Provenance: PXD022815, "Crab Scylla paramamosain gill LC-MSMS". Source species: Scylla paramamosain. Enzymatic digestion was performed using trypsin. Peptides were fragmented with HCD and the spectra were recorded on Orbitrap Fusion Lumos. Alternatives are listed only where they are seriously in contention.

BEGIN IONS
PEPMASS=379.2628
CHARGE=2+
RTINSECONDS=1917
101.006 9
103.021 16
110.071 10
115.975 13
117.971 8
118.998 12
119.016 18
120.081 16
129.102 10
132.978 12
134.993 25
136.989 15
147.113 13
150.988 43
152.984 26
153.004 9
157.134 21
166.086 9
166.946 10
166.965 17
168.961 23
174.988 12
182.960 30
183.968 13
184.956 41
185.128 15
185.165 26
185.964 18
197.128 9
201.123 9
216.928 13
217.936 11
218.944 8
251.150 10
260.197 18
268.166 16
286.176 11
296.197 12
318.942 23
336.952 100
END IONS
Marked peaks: none
Top candidate: no confident match
Neutral mass: 756.511 Da